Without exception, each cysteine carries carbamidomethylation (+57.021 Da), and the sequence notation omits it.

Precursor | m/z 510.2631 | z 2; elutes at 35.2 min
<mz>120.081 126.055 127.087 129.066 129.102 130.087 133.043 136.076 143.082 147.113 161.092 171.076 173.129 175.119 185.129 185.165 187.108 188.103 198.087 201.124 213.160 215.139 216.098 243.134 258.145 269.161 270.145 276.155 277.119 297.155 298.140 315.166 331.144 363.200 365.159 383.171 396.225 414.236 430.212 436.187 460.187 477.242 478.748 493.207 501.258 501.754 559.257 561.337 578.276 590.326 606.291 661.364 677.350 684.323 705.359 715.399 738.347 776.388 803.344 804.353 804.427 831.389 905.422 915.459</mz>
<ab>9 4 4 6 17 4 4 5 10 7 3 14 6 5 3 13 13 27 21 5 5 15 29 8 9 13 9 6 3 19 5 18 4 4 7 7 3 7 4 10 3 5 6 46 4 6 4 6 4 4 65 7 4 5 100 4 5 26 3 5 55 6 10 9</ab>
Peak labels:
147.11: y1
276.16: y2
436.19: y3
493.21: y4
606.29: y5
705.36: y6
804.43: y7
216.10: b2
315.17: b3
414.24: b4
129.10: y1-H2O
130.09: y1-NH3
258.15: y2-H2O
198.09: b2-H2O
297.16: b3-H2O
298.14: b3-NH3
396.23: b4-H2O
188.10: a2
501.26: prec-H2O(2+)
501.75: prec-NH3(2+)
173.13: int. TV-CO
185.17: int. VL-CO
201.12: int. TV
213.16: int. VL
331.14: int. LGC
430.21: int. VLGC
460.19: int. LGCE
133.04: immonium C(cam)
Peptide matches:
1) NTVVLGCEK (very high)
Modified residues: only the fixed ones | Elemental formula: C42H74N12O15S | Theoretical neutral mass: 1018.5117 Da | Error: -0.1 ppm | Explained intensity: 66% | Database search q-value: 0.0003 | Organism: Candida albicans | Measured neutral mass: 1018.512 Da | Order not shown by the fragments: N1-T2

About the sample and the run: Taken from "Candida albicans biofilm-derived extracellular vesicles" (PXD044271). Taxonomy: Candida albicans. The sample: strain: SC5314; material: biofilm-derived extracellular vesicles; medium: RPMI 1640 with HEPES; time: 48 h biofilm growth. Protein digestion was performed with trypsin. Data acquired on Q Exactive HF.